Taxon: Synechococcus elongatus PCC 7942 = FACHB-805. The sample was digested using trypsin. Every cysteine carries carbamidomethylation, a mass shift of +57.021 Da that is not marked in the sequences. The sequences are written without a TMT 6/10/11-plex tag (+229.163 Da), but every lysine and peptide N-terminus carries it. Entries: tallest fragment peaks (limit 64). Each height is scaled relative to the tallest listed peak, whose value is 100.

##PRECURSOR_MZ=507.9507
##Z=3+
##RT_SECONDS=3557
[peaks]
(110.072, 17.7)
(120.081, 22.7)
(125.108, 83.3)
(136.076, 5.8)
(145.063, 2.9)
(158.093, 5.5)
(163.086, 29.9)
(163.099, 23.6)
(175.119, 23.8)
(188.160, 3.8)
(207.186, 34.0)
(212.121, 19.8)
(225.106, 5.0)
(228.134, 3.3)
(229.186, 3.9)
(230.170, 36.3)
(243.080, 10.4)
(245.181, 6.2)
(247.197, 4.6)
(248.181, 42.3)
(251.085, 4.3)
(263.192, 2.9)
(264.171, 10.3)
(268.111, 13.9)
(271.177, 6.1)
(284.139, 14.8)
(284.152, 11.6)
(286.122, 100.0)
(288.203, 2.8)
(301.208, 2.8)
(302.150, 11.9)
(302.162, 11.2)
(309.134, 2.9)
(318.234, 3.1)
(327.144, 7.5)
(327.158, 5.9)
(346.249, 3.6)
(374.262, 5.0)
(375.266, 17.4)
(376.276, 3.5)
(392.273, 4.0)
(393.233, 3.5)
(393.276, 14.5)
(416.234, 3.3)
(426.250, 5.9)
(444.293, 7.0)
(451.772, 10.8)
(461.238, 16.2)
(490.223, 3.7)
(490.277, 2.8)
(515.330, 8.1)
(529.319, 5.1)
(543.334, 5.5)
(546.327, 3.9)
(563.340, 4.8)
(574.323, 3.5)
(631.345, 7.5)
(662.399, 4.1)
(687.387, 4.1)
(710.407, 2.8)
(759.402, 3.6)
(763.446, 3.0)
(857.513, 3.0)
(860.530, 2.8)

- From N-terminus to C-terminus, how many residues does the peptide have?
  12 residues in total.

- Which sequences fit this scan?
  ACIGQTFAGVIR
Certainty: near certain, 99%

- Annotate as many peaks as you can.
  175.119,y1 +R
288.203,y2 +I
444.293,y4 +GV
515.330,y5 +A
662.399,y6 +F
763.446,y7 +T
301.208,b1 +A
461.238,b2 +C
574.323,b3 +I
631.345,b4 +G
759.402,b5 +Q
158.093,y1-NH3
271.177,y2-NH3
546.327,a3
120.081,immonium F
230.170,cleaved tag